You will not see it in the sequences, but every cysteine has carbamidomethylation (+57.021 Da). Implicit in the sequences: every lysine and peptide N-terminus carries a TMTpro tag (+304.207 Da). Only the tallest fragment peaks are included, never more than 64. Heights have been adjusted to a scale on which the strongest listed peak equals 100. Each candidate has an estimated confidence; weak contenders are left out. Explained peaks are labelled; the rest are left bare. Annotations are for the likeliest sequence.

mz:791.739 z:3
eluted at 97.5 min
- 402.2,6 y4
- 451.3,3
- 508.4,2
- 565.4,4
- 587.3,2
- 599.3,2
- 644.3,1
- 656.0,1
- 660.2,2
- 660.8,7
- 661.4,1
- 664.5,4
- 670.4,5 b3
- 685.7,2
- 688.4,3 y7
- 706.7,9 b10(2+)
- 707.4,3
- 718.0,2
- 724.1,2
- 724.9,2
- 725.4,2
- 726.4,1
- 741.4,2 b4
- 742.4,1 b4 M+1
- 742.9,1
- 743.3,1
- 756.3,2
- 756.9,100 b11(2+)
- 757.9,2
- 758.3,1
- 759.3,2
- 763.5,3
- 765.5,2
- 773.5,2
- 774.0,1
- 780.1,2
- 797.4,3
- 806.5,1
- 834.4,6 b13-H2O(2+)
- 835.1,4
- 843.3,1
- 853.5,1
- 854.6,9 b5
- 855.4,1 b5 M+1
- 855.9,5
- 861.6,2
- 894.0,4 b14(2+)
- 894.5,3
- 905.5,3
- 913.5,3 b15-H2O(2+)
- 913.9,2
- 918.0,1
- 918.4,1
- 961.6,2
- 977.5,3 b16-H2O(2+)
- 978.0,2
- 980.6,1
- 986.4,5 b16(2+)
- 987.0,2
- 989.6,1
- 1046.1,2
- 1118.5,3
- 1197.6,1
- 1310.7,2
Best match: AFFALPAENFTTATGQPTNA
Certainty: 0.90
Mods: only the fixed ones
Explained intensity: 60%
Cleavages seen: 8 of 19
From protein: DNA polymerase I (polA, A0A291Q672)
Species: Streptomyces formicae
Stretches of unproven order: A1-F3, P6-F10, T12-A13, G15-Q16, P17-A20

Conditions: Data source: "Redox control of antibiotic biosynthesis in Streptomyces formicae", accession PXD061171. Sample species: Streptomyces formicae. The digestion used trypsin. Acquired on Orbitrap Eclipse with CID. MS2 resolution: low (0.5 m/z tolerance).